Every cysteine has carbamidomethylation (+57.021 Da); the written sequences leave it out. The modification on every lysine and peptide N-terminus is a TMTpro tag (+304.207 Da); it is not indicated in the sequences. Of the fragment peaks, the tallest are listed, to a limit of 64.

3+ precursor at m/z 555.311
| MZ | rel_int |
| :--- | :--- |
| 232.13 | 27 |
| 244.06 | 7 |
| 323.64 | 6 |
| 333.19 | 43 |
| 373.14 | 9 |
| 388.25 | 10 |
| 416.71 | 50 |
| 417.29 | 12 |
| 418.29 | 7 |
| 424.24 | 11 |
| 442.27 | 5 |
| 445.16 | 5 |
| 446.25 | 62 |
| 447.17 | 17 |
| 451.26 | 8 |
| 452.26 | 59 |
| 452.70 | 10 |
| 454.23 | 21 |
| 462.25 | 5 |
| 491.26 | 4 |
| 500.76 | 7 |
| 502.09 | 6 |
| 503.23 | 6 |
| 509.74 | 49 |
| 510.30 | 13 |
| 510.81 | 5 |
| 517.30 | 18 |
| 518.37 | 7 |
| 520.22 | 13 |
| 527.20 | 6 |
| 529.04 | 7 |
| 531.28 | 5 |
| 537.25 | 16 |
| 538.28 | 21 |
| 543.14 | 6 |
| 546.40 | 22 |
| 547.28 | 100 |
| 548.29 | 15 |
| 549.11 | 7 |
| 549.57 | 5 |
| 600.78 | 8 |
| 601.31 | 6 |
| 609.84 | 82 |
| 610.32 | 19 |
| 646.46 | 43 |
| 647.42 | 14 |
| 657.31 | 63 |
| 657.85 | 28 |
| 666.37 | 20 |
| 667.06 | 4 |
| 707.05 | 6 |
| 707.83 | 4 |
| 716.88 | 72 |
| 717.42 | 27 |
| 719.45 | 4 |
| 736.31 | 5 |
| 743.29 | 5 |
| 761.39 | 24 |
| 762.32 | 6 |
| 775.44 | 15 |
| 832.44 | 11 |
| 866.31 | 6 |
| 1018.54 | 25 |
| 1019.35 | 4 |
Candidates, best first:
#1 LVEEGADVTITGR: 99%
Chemical formula: C65[13C]7H123N17[15N]2O25; Theoretical neutral mass: 1662.9113 Da; Intensity explained: 68%; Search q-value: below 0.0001; Species: Streptomyces formicae; Observed mass: 1662.911 Da; Residues the ladder does not order: L1-V2, D7-V8, G12-R13
Interpreted peaks: y5 = 547.28, b9++ = 609.84, b11++ = 716.88, b10-H2O++ = 657.31, y4 = 446.25, b6++ = 452.26, y8++ = 416.71, y10++ or b7++ = 509.74, y3 = 333.19, y6 or b3 = 646.46, y2 = 232.13, y10 or b7 = 1018.54, y7 = 761.39, b10++ = 666.37, b2 = 517.30, y4 13C = 447.17, y5 13C = 548.29, b4 = 775.44, y8 or b5 = 832.44, b4++ = 388.25, b9-H2O++ = 600.78, b2 13C = 518.37, y7 13C = 762.32, y9++ = 445.16

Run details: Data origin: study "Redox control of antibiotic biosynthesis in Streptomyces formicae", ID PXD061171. Derived from Streptomyces formicae. Conditions of this sample: material: whole-cell biomass; medium: SFM agar; time: 5 days growth. Cleavage enzyme: trypsin. Fragmentation: CID; instrument: Orbitrap Eclipse. Fragment m/z values are accurate only to about 0.5.